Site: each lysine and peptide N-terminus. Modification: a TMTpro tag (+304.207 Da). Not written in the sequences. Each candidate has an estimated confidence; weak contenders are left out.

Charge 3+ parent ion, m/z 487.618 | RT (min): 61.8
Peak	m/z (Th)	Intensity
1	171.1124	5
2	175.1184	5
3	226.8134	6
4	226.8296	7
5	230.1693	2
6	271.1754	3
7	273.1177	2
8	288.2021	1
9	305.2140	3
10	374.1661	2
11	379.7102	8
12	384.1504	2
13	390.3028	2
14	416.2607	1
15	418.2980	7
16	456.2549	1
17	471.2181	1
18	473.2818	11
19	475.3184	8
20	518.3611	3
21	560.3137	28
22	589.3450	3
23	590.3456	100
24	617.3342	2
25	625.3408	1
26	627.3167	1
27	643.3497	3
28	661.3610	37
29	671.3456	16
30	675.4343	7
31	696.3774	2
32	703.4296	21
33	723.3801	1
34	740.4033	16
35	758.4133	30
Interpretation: LGDLPTSGQIR - very strong, 99%
PTMs: only the fixed ones
Formula: C57[13C]7H110N16[15N]2O20
Explained intensity: 86%
Backbone bonds with an ion: 10 of 10
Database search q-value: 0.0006
Order not fixed by the main ion series: none
What each peak is:
| m/z | ion |
|---|---|
| 175.1184 | y_1 |
| 271.1754 | y_2-NH3 |
| 273.1177 | SGQ internal |
| 288.2021 | y_2 |
| 305.2140 | cleaved tag |
| 374.1661 | TSGQ internal |
| 379.7102 | y_7++ |
| 390.3028 | a_1 |
| 416.2607 | y_3 |
| 418.2980 | b_1 |
| 456.2549 | y_4-NH3 |
| 471.2181 | PTSGQ internal |
| 473.2818 | y_4 |
| 475.3184 | b_2 |
| 560.3137 | y_5 |
| 590.3456 | b_3 |
| 643.3497 | y_6-H2O |
| 661.3610 | y_6 |
| 675.4343 | a_4 |
| 703.4296 | b_4 |
| 740.4033 | y_7-H2O |
| 758.4133 | y_7 |

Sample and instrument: Digestion: trypsin. For these measurements the instrument was Orbitrap Fusion Lumos.